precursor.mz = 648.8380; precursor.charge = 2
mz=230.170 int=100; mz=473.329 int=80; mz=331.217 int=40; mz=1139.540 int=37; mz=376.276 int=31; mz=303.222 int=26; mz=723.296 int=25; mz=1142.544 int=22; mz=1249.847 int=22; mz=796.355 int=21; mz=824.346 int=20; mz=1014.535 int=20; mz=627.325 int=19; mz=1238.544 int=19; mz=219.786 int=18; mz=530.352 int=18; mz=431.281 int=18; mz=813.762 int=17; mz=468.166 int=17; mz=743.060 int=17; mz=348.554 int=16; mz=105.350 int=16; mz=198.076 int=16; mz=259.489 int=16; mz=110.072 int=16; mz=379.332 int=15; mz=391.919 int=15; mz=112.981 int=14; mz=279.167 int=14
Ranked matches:
- [TMT6plex]-TGC[Methylthio]GETPK[TMT6plex] | 0.98
PTMs: a TMT 6/10/11-plex tag on the N-terminus, methylthio (MMTS) blocking on C3 and a TMT 6/10/11-plex tag on K8; Elemental formula: C48[13C]8H95N11[15N]2O17S2; Monoisotopic mass: 1295.6619 Da; Error: -0.4 ppm; Explained intensity: 47%; Organism: Oryctolagus cuniculus; Observed mass: 1295.661 Da
Identified fragments:
y1	376.28
y2	473.33
b1	331.22
b5	723.30
b6	824.35
a1	303.22
a6	796.36
intact tag	230.17

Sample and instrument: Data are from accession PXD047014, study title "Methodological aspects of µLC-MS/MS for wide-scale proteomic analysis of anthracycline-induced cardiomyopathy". Material from Oryctolagus cuniculus was analysed. Sample conditions: strain: New Zealand White; material: left ventricular myocardium; tmt channels: daunorubicin-treated and saline control, 3 animals each. Enzymatic digestion was performed using trypsin. Run on Q Exactive, fragmented with HCD.